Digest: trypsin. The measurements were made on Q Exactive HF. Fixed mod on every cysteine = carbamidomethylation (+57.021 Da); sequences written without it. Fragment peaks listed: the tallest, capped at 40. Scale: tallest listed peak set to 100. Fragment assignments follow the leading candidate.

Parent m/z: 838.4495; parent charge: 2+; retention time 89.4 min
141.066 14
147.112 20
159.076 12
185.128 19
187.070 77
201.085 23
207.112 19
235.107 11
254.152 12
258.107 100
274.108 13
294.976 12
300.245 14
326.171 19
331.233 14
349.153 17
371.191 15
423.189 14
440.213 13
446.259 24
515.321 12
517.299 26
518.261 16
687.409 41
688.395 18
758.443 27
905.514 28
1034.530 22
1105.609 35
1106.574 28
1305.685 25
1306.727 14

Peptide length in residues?
It contains 17 residues.

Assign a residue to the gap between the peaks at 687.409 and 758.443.
A residue mass of 71.037, that of alanine (A), matches the observed gap of 71.034.

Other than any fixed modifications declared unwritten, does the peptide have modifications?
No.

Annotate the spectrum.
- y1, 147.112
- a2, 159.076
- AL internal, 185.128
- b2, 187.070
- EA internal, 201.085
- b3, 258.107
- y3, 331.233
- b4, 371.191
- b5-H2O, 440.213
- y4, 446.259
- y5, 517.299
- y7, 687.409
- y8, 758.443
- y9, 905.514
- y11, 1105.609
- y13, 1305.685

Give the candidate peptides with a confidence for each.
GEALSLAEFAGLADALK
Probability correct: 0.99
Not ruled out: none in contention

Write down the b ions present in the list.
b2, b3 and b4.